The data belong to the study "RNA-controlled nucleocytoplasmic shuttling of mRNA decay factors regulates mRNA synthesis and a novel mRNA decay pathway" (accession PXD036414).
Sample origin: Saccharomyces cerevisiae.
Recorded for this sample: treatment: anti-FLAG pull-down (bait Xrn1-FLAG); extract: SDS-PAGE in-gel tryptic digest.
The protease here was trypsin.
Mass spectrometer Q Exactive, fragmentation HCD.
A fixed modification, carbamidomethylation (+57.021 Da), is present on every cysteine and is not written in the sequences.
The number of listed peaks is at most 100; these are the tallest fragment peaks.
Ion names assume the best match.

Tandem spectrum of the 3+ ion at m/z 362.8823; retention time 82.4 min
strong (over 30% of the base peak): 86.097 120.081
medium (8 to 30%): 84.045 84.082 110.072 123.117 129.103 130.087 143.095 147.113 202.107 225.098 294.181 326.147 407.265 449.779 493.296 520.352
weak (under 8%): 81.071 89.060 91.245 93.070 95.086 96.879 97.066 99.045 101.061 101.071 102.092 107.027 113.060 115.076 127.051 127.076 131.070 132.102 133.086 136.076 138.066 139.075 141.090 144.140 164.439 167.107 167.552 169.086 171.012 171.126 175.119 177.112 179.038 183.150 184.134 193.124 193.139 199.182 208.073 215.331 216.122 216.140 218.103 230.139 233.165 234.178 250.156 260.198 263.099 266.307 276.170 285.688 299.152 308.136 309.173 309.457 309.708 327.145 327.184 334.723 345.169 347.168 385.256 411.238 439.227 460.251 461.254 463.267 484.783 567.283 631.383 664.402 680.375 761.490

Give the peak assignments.
147.11 (y1), 294.18 (y2), 407.27 (y3), 520.35 (y4), 761.49 (y6), 449.78 (y7^2+), 493.30 (y8^2+), 326.15 (b3), 439.23 (b4), 567.28 (b5), 680.38 (b6), 129.10 (y1-H2O), 130.09 (y1-NH3), 276.17 (y2-H2O), 631.38 (y5-NH3), 484.78 (y8-NH3^2+), 308.14 (b3-H2O), 411.24 (a4), 225.10 (internal-SH), 84.05 (imm(Q-NH3)), 84.08 (imm(K-NH3)), 86.10 (imm(L/I)), 101.07 (imm(Q)), 110.07 (imm(H)), 120.08 (imm(F))

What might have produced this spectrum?
- TSHIQLIFK: 99%

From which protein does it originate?
Protein BCH1 (BCH1, Q05029), residues 340 to 348.

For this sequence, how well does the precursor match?
Since the calculated m/z is 362.8817, the error works out to +1.6 ppm.

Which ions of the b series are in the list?
b3, b4, b5 and b6.

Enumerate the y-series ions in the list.
y1, y2, y3, y4, y6, y7 and y8.